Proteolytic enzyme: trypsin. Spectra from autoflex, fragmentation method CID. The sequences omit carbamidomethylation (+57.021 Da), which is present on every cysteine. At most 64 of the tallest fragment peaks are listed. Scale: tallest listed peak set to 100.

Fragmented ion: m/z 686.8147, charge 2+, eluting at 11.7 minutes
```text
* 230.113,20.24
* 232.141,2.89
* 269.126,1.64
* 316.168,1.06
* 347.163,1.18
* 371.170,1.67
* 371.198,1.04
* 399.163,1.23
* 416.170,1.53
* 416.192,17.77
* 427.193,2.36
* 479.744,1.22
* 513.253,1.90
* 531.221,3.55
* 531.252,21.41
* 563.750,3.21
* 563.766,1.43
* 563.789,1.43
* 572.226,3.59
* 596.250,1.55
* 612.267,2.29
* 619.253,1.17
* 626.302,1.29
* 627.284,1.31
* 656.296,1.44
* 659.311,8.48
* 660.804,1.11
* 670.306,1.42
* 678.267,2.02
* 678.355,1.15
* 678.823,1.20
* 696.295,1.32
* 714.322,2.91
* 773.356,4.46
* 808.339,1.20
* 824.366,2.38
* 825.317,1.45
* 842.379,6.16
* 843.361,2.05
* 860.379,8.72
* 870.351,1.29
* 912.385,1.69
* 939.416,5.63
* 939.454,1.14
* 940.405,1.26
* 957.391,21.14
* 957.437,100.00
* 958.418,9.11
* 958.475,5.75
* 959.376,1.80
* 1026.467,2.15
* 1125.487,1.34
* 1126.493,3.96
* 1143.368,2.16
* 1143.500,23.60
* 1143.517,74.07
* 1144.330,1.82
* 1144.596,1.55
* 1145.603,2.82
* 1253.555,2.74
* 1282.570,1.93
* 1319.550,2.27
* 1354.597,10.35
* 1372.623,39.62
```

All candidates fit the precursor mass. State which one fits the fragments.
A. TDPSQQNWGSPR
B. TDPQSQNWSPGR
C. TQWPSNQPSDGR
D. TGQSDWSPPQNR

Answer: C

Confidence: confident
Identified fragments: 230.113 b2 | 232.141 y2 | 347.163 y3 | 371.170 internal-WPS | 399.163 b3-17 | 416.192 b3 | 427.193 internal-PSNQ | 513.253 b4 | 531.252 y5 | 563.750 y10-17^2 | 627.284 y11-18^2 | 659.311 y6 | 714.322 b6 | 773.356 y7 | 824.366 b7-18 | 842.379 b7 | 843.361 y8-17 | 860.379 y8 | 939.416 b8 | 940.405 y9-17 | 957.437 y9 | 1026.467 b9 | 1125.487 y10-18 | 1126.493 y10-17 | 1143.517 y10 | 1253.555 y11-18 | 1372.623 p